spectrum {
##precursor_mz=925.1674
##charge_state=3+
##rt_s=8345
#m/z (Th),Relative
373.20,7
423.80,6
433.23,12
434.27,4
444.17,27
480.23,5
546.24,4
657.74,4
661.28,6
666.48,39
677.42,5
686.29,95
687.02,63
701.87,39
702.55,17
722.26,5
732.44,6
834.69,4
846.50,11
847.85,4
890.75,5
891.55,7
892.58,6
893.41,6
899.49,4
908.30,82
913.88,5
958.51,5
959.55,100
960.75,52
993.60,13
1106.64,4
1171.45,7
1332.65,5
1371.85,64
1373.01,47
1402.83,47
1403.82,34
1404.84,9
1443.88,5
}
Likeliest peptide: (tmt)-MTAQNALPQFAPPALTC(cam)ADIGK(tmt) (99%)
Modifications: a TMT 6/10/11-plex tag on the N-terminus, carbamidomethylation on C17 and a TMT 6/10/11-plex tag on K22
Theoretical neutral mass: 2772.4708 Da
Error: +3.4 ppm
Share of listed intensity explained: 74%
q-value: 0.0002
Protein: 97 kDa heat shock protein (PAPYR_1497, A0ABQ8UTH8)
Protein positions: 841-862
Species: Paratrimastix pyriformis
Neutral mass: 2772.480 Da
Fragment annotation: y2 (433.23); b2-H2O (444.17); y3 (546.24); b10^2+ (666.48); y11-H2O^2+ (677.42); y11^2+ (686.29); b11^2+ (701.87); y12^2+ (722.26); y5 (732.44); b14^2+ (834.69); b6 (846.50); y15^2+ (908.30); b7 (959.55); y7 (993.60); y8 (1106.64); b20^2+ (1171.45); y11 (1371.85); y11 M+1 (1373.01); b11 (1402.83); b11 M+1 (1403.82)

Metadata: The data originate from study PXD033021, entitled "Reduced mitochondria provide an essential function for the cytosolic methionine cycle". Sample organism: Paratrimastix pyriformis. Recorded for this sample: material: cells; tmt channels: differential centrifugation subcellular fractions (LOPIT). The protease used was trypsin. The fragmentation method was CID, and the measurements were made on Orbitrap Fusion. MS2 resolution: low (0.5 m/z tolerance).